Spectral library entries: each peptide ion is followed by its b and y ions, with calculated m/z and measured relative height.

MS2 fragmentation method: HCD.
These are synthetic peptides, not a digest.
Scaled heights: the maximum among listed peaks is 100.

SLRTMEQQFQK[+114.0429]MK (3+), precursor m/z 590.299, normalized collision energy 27
<147.113, 24> = y1
<201.123, 15> = b2
<278.153, 20> = y2
<357.224, 7> = b3
<359.681, 19> = b6^2
<398.213, 12> = y5^2
<423.711, 32> = b7^2
<458.272, 6> = b4
<462.242, 4> = y6^2
<487.740, 26> = b8^2
<520.291, 48> = y3
<526.271, 10> = y7^2
<561.274, 12> = b9^2
<589.313, 43> = b5
<648.350, 63> = y4
<718.355, 73> = b6
<746.372, 12> = b11^2
<784.887, 8> = y11^2
<795.418, 100> = y5
<846.414, 54> = b7
<923.477, 32> = y6
<974.472, 46> = b8
<1121.541, 11> = b9
<1249.599, 4> = b10

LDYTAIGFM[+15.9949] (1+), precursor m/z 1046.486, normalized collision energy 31
<166.053, 100> = y1
<229.118, 12> = b2
<313.122, 64> = y2
<370.143, 57> = y3
<392.182, 17> = b3
<483.227, 87> = y4
<493.229, 16> = b4
<554.264, 13> = y5
<564.266, 73> = b5
<677.350, 12> = b6
<734.372, 6> = b7

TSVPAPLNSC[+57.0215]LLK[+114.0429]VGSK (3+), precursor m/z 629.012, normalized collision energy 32
<147.113, 9> = y1
<189.087, 24> = b2
<234.145, 5> = y2
<288.155, 3> = b3
<291.166, 24> = y3
<390.235, 22> = y4
<610.327, 4> = y10^2
<632.373, 20> = y5
<666.869, 3> = y11^2
<715.395, 100> = y12^2
<745.457, 22> = y6
<750.914, 17> = y13^2
<799.440, 40> = y14^2
<848.974, 5> = y15^2
<858.541, 13> = y7
<1018.571, 10> = y8
<1105.603, 15> = y9
<1219.646, 19> = y10
<1332.730, 6> = y11
<1429.783, 9> = y12

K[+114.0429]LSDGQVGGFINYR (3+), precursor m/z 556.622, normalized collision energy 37
<175.119, 16> = y1
<308.158, 3> = b5^2
<338.182, 9> = y2
<356.229, 17> = b2
<443.261, 4> = b3
<452.225, 34> = y3
<558.288, 9> = b4
<565.309, 38> = y4
<615.310, 9> = b5
<712.378, 11> = y5
<743.368, 36> = b6
<769.399, 37> = y6
<826.421, 100> = y7
<925.489, 16> = y8

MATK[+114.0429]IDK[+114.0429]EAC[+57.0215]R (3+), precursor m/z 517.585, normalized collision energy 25
<203.085, 20> = b2
<304.133, 3> = b3
<335.150, 4> = y2
<389.187, 12> = y5^2
<406.187, 14> = y3
<446.701, 10> = y6^2
<503.243, 9> = y7^2
<508.763, 3> = b7^2
<535.229, 16> = y4
<546.270, 2> = b4
<573.285, 2> = b8^2
<608.803, 1> = b9^2
<624.312, 18> = y8^2
<659.354, 4> = b5
<674.836, 100> = y9^2
<710.354, 73> = y10^2
<774.381, 4> = b6
<777.367, 4> = y5
<892.394, 8> = y6
<1005.478, 8> = y7

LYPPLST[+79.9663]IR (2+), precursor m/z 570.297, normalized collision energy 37
<175.119, 87> = y1
<277.155, 25> = b2
<288.203, 99> = y2
<383.697, 100> = y6^2
<432.223, 97> = y7^2
<556.249, 33> = y4
<766.386, 59> = y6
<863.439, 42> = y7

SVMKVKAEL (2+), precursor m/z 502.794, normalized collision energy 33
<132.102, 18> = y1
<187.108, 82> = b2
<261.145, 6> = y2
<318.148, 7> = b3
<332.182, 5> = y3
<344.224, 7> = y6^2
<372.725, 3> = b7^2
<409.744, 54> = y7^2
<437.247, 16> = b8^2
<446.243, 35> = b4
<459.278, 13> = y8^2
<460.277, 42> = y4
<545.312, 20> = b5
<559.345, 63> = y5
<673.407, 5> = b6
<687.440, 63> = y6
<744.444, 9> = b7
<818.480, 100> = y7
<873.486, 6> = b8

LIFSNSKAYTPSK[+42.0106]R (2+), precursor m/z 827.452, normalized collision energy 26
<175.119, 10> = y1
<227.175, 20> = b2
<374.244, 7> = b3
<432.257, 2> = y3
<461.276, 2> = b4
<529.309, 48> = y4
<540.296, 2> = y9^2
<575.319, 2> = b5
<597.317, 8> = y10^2
<630.357, 32> = y5
<640.833, 23> = y11^2
<662.351, 7> = b6
<714.367, 100> = y12^2
<770.910, 12> = y13^2
<790.446, 8> = b7
<793.420, 44> = y6
<861.483, 17> = b8
<864.457, 71> = y7
<992.552, 25> = y8
<1024.546, 11> = b9
<1079.584, 24> = y9
<1125.594, 11> = b10
<1193.627, 12> = y10
<1280.659, 16> = y11
<1427.728, 14> = y12
<1479.784, 4> = b13

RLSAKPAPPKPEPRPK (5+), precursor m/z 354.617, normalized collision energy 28
<147.113, 4> = y1
<241.810, 3> = y6^3
<244.166, 8> = y2
<249.163, 56> = y4^2
<270.192, 5> = b2
<327.208, 29> = b6^2
<349.210, 10> = y9^3
<357.224, 9> = b3
<362.211, 34> = y6^2
<362.727, 100> = b7^2
<400.267, 40> = y3
<405.240, 10> = y11^3
<411.253, 20> = b8^2
<424.919, 7> = b12^3
<426.259, 7> = y7^2
<428.262, 33> = b4
<459.780, 12> = b9^2
<474.785, 8> = y8^2
<497.319, 62> = y4
<523.311, 40> = y9^2
<556.357, 22> = b5
<558.830, 6> = y10^2
<607.356, 2> = y11^2
<626.362, 9> = y5
<653.409, 5> = b6
<723.415, 27> = y6
<821.499, 1> = b8
<851.510, 1> = y7
<948.562, 3> = y8